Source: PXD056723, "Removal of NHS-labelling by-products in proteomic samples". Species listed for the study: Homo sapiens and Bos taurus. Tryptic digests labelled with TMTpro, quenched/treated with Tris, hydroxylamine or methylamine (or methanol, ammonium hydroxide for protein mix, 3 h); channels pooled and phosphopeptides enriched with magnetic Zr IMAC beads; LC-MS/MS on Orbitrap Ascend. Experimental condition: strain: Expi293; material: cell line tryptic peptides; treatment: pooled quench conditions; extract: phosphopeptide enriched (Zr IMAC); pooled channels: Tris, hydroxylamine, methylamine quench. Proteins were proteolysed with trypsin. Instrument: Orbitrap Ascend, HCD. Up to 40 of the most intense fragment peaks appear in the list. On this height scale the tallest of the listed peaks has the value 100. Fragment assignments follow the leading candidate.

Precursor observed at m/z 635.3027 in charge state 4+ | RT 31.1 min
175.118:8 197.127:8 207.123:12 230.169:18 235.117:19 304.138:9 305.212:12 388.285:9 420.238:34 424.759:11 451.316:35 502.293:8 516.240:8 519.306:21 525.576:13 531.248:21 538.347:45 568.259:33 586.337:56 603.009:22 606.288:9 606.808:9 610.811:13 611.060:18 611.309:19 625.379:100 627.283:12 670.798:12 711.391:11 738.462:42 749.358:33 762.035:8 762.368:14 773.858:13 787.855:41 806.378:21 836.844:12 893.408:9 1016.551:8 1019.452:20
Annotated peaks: 207.123 is PH-CO internal; 235.117 is PH internal; 305.212 is tag ion; 420.238 is b(1); 424.759 is y(5)-H2O 2+; 451.316 is y(1); 502.293 is y(6) 2+; 519.306 is b(2); 538.347 is y(2); 610.811 is precursor-H3PO4 4+; 611.060 is precursor-H3PO4 4+ isotope; 611.309 is precursor-H3PO4 4+ 2nd isotope; 625.379 is y(3); 627.283 is b(10)-H3PO4 2+; 670.798 is b(11)-H3PO4 2+; 711.391 is y(10) 2+; 738.462 is y(4); 749.358 is b(4); 787.855 is b(13)-H3PO4 2+; 806.378 is b(5); 836.844 is b(13) 2+; 893.408 is b(6); 1019.452 is b(8)-H3PO4
Match: [+304.2071]-DVDDGSGS[+79.9663]PHSPHQLSSK[+304.2071]
Posterior probability: 95%
PTMs: a TMTpro tag on the N-terminus, phosphorylation on S8 and a TMTpro tag on K18
Formula: C91[13C]14H167N26[15N]4O40P
Cleavages seen: 12 of 17
Source protein: Serine/threonine-protein kinase WNK1 (WNK1, Q9H4A3)
Species: Homo sapiens
Precursor neutral mass: 2537.182 Da